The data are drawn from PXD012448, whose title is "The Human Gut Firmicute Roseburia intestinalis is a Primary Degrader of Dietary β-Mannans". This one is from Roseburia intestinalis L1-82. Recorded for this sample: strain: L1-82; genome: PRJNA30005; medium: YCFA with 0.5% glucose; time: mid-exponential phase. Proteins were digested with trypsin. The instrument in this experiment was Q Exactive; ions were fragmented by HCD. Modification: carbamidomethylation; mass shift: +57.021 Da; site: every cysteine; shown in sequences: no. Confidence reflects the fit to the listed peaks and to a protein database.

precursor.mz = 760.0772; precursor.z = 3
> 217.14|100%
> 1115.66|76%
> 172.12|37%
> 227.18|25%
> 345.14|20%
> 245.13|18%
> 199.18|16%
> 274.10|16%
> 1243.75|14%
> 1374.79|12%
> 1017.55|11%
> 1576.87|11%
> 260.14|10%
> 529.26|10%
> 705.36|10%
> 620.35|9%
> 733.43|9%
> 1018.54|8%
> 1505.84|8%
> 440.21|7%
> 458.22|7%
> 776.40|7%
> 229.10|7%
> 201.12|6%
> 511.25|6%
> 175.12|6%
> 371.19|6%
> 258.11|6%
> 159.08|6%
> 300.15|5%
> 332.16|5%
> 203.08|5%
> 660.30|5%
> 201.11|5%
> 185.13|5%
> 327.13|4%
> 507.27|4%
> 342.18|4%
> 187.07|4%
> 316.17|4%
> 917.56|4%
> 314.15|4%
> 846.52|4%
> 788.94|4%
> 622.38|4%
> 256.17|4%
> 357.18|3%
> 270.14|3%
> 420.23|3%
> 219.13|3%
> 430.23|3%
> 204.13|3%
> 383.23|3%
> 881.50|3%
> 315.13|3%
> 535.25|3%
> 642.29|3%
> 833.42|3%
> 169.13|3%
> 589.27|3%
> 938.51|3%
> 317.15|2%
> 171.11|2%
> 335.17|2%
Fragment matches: {"a(2)": 217.14, "y(10)": 1115.66, "int(II)": 227.18, "int(SADA)": 345.14, "b(2)": 245.13, "int(II-CO)": 199.18, "int(SAD)": 274.10, "y(11)": 1243.75, "y(12)": 1374.79, "y(19) 2+": 1017.55, "y(14)": 1576.87, "int(MK)": 260.14, "y(5)": 620.35, "y(6)": 733.43, "y(13)": 1505.84, "int(IS)": 201.12, "y(1)": 175.12, "int(ADAI)": 371.19, "int(ADA)": 258.11, "int(SA)": 159.08, "int(DAI)": 300.15, "b(3)": 332.16, "int(AM)": 203.08, "int(AI)": 185.13, "y(4)": 507.27, "int(AD)": 187.07, "int(IAM)": 316.17, "y(8)": 917.56, "b(3)-H2O": 314.15, "y(7)": 846.52, "y(14) 2+": 788.94, "y(11) 2+": 622.38, "int(AIA)": 256.17, "int(PTA)": 270.14, "int(PTAI)": 383.23, "b(6)": 589.27, "y(17) 2+": 938.51}
Match: MISADAIAMMKPTAIILNFAR
Conf.: confident, 99%
Theoretical neutral mass: 2277.2047 Da
Precursor error: +2.2 ppm
Share of listed intensity explained: 74%
Cleavages seen: 15 of 20